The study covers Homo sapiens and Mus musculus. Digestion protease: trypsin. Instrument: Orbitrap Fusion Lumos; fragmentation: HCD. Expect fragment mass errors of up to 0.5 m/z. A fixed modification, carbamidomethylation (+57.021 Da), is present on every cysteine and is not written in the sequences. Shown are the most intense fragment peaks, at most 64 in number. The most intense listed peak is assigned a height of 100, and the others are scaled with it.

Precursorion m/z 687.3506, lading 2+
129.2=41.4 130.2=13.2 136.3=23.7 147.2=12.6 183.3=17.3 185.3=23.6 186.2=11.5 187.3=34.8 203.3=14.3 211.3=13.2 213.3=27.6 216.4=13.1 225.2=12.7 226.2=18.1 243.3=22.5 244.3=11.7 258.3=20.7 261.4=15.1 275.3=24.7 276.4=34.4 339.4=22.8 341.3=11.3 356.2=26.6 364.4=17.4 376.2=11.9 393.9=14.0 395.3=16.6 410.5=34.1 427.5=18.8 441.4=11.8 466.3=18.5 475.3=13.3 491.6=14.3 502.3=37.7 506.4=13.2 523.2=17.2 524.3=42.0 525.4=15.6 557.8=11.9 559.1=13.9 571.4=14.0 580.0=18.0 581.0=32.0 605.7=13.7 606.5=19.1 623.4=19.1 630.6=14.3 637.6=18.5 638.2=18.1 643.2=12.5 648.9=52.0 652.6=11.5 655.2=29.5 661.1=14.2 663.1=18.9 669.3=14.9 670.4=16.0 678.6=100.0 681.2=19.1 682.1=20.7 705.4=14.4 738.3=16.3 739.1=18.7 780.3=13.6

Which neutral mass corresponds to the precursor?
M = (m/z − 1.00728) × 2 = 1372.687 Da.

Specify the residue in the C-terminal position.
It is arginine (R).

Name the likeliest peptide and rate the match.
QNIALEVDASGTR, fairly high, 90%

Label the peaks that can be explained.
b2-H2O+ 225.2, b2-NH3+ 226.2, b2+ 243.3, y2+ 276.4, b3-NH3+ 339.4, b3+ 356.2, b4-NH3+ 410.5, b4+ 427.5, y5+ 491.6, y6+ 606.5, parent-H2O++ 678.6, y7+ 705.4

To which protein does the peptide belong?
ABC-type organic anion transporter ABCA8B (Abca8b, Q8K440, Mus musculus), residues 933 to 945.